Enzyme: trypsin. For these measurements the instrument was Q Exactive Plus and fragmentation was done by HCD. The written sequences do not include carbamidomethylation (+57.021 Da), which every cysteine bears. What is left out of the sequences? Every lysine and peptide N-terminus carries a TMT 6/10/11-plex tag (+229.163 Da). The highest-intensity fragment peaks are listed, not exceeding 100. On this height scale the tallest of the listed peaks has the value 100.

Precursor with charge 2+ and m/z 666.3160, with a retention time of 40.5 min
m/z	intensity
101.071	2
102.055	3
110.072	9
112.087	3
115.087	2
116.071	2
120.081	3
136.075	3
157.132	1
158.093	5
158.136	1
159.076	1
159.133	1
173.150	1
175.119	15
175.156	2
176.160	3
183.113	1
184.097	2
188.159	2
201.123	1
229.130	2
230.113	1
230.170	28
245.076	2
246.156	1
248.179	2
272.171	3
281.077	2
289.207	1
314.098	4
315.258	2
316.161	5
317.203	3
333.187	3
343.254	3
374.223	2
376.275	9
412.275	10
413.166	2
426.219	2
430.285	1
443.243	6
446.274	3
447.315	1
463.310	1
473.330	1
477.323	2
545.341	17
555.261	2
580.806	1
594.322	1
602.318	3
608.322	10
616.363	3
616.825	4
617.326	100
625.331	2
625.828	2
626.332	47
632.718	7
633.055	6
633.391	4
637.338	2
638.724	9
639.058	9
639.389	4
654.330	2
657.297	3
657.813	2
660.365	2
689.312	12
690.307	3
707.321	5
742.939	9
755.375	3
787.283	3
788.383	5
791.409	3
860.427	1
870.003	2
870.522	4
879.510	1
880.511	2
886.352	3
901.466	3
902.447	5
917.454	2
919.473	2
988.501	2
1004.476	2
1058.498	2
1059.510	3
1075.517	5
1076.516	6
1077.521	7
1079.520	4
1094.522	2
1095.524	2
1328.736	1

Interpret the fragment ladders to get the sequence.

Precursor neutral mass is 1330.617 Da (m/z 666.3160, charge state 2+).

y series, C-terminal residue first, counted from water plus a proton (19.018):
y1 175.119: +156.101 = R
y2 246.156: +71.037 = A
y3 333.187: +87.031 = S
y4 446.274: +113.087 = L/I
y5 545.341: +99.067 = V
y6 660.365: +115.024 = D
y7 791.409: +131.044 = M
MH+ exceeds the last y ion by 540.22, corresponding to an unresolved gap

b series, N-terminal residue first, counted from a proton (1.007):
b1 317.203: +316.196 = S with the terminal +229.16
b2 374.223: +57.020 = G
b(n) 787.283: +413.060 = an unresolved gap
b(n) 886.352: +99.069 = V

Joining the ladders at b 374.223 and y 791.409: 167.00 = S(+79.97)

The matching peptide is SGS(ph)MDVISAR; 1330.616 Da is its calculated mass. The mass differences alone cannot distinguish L from I.

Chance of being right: 99%
Fragment matches:
112.09: imm(R-NH3)
158.09: y1-NH3
159.08: internal SA
175.12: y1
183.11: internal IS-H2O
201.12: internal IS
229.13: y2-NH3
230.17: intact tag
246.16: y2
289.21: a1
316.16: y3-NH3
317.20: b1
333.19: y3
374.22: b2
443.24: b3-H3PO4
446.27: y4
545.34: y5
617.33: prec-H3PO4(2+)
657.30: prec-H2O(2+)
657.81: prec-NH3(2+)
660.37: y6
689.31: b5-H3PO4
787.28: b5
788.38: b6-H3PO4
791.41: y7
860.43: y8-H3PO4
886.35: b6
901.47: b7-H3PO4
917.45: y9-H3PO4
988.50: b8-H3PO4